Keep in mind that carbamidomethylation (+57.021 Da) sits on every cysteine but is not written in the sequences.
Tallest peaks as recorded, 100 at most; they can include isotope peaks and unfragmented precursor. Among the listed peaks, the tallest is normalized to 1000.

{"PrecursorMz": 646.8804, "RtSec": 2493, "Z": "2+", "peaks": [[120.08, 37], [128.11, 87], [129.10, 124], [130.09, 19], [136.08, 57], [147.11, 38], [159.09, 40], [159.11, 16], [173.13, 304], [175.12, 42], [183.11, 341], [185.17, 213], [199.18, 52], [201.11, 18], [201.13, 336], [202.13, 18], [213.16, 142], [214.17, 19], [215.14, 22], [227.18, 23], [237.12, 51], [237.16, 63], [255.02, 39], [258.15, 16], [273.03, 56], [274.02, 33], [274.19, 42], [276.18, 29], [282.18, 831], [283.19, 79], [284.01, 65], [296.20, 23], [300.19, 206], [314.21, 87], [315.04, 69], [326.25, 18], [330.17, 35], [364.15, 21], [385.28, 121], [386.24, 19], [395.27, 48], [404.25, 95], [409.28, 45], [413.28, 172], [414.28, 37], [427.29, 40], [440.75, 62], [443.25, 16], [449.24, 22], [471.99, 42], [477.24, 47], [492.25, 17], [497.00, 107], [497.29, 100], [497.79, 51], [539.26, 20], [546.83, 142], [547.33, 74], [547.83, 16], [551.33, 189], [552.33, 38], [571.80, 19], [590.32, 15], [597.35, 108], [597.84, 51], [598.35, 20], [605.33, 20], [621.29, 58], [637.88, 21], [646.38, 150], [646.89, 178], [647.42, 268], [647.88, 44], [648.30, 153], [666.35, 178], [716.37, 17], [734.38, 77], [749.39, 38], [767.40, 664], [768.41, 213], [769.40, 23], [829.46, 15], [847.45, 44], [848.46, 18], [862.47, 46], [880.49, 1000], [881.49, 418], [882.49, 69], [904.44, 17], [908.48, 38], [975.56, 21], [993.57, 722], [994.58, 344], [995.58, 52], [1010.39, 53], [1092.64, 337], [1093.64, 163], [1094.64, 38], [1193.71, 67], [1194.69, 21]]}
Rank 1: VTVIITDFKEK 0.99
Elemental formula: C60H101N13O18 | Monoisotopic mass: 1291.7388 Da | Explained intensity: 81% | Bond coverage: 9 of 10 | Protein: RING1 and YY1-binding protein (RYBP, Q8N488) | Organism: Homo sapiens | Precursor neutral mass: 1291.746 Da | Stretches of unproven order: K9-E10
Peak assignments: 880.49 y7 | 282.18 b3-H2O | 993.57 y8 | 767.40 y6 | 881.49 y7 isotope | 994.58 y8 isotope | 183.11 b2-H2O | 1092.64 y9 | 201.13 b2 | 173.13 a2 | 185.17 internal VI-CO | 768.41 y6 isotope | 300.19 b3 | 551.33 y4 | 646.89 prec++ | 666.35 y5 | 413.28 b4 | 1093.64 y9 isotope | 546.83 y9++ | 213.16 internal VI | 129.10 y1-H2O | 385.28 a4 | 597.35 y10++ | 497.29 y8++ | 404.25 y3 | 314.21 internal TVI | 283.19 b3-H2O isotope | 547.33 y9++ isotope | 882.49 y7 2nd isotope | 440.75 y7++ | 995.58 y8 2nd isotope | 199.18 internal II-CO | 497.79 y8++ isotope | 597.84 y10++ isotope | 395.27 b4-H2O | 477.24 internal ITDF | 862.47 y7-H2O | 427.29 internal TVII | 147.11 y1 | 552.33 y4 isotope | 1094.64 y9 2nd isotope | 749.39 y6-H2O | 120.08 Imm-F | 414.28 b4 isotope | 330.17 internal ITD | 227.18 internal II | 296.20 internal TVI-H2O | 215.14 internal IT | 637.88 prec-H2O++ | 364.15 internal TDF | 975.56 y8-H2O | 598.35 y10++ 2nd isotope | 130.09 y1-NH3 | 386.24 y3-H2O | 214.17 internal VI isotope | 326.25 internal VII | 202.13 b2 isotope | 492.25 internal TDFK | 547.83 y9++ 2nd isotope | 443.25 internal IITD | 258.15 y2-H2O

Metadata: Taxon: Homo sapiens. Fragmentation: HCD.